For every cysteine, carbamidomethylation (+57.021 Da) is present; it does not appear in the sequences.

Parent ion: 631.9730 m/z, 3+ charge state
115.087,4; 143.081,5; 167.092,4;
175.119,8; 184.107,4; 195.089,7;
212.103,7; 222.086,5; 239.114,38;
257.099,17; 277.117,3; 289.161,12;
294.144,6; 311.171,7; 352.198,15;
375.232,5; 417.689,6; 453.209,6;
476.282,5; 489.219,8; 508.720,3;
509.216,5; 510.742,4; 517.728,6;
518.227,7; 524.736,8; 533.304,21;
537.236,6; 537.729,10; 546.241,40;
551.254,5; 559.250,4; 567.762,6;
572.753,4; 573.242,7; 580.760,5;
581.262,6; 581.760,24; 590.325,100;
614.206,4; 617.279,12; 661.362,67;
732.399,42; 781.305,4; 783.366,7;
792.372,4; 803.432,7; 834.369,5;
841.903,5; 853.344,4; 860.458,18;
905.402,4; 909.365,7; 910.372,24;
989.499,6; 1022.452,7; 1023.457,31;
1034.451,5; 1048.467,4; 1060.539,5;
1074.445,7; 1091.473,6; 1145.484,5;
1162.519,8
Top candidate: NPVQEHEAEGAAAGGTSIR
Estimated confidence: 99%
PTMs: none
Chemical formula: C77H124N26O30
Mass error: -0.3 ppm
Share of listed intensity explained: 69%
From protein: Proline-rich protein 5 (PRR5, P85299)
Residues the ladder does not order: N1-P2, Q4-E7, S17-I18
Fragment ions: 175.12 is y1; 375.23 is y3; 476.28 is y4; 533.30 is y5; 590.33 is y6; 661.36 is y7; 732.40 is y8; 803.43 is y9; 860.46 is y10; 989.50 is y11; 1060.54 is y12; 792.37 is y16(2+); 841.90 is y17(2+); 212.10 is b2; 311.17 is b3; 834.37 is b7; 417.69 is b7(2+); 905.40 is b8; 453.21 is b8(2+); 1034.45 is b9; 517.73 is b9(2+); 1091.47 is b10; 546.24 is b10(2+); 1162.52 is b11; 581.76 is b11(2+); 617.28 is b12(2+); 783.37 is y16-H2O(2+); 294.14 is b3-NH3; 508.72 is b9-H2O(2+); 509.22 is b9-NH3(2+); 1074.45 is b10-NH3; 537.24 is b10-H2O(2+); 537.73 is b10-NH3(2+); 1145.48 is b11-NH3; 572.75 is b11-H2O(2+); 573.24 is b11-NH3(2+); 184.11 is a2; 115.09 is internal AA-CO; 143.08 is internal AA; 518.23 is b9(2+) 13C

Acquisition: Source species: Homo sapiens. Fragmentation used: HCD.